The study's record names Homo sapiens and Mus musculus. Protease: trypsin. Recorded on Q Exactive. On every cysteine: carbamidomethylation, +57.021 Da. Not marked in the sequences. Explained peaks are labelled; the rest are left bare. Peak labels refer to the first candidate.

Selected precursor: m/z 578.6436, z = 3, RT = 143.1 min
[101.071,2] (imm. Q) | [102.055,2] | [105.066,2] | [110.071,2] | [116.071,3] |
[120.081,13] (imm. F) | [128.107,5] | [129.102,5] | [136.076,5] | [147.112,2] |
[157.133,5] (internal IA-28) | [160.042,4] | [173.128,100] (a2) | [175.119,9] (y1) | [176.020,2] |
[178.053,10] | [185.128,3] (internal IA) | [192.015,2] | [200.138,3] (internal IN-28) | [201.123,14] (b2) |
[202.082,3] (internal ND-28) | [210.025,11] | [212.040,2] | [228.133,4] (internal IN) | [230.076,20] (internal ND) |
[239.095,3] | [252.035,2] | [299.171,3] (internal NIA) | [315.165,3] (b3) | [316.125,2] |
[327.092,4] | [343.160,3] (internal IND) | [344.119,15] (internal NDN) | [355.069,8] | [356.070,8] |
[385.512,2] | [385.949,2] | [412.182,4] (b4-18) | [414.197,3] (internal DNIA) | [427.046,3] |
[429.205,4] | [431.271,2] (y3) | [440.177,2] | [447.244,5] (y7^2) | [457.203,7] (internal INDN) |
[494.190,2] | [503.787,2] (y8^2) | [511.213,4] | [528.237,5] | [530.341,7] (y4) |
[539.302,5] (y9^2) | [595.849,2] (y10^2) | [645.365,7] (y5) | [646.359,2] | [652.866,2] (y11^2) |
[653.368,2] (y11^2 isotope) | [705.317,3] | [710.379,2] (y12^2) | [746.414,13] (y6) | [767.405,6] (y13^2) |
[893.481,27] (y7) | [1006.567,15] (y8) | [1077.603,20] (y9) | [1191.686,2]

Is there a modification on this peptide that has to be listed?
Nope.

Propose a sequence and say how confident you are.
SINDNIAIFTDVQKR 0.99

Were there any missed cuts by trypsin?
1, namely after K14.

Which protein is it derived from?
Cytoskeleton-associated protein 4 (Ckap4, Q8BMK4, Mus musculus), residues 226 to 240.

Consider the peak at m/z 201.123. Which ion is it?
m/z 201.123 is b2: the first 2 residues (SI), charge 1+.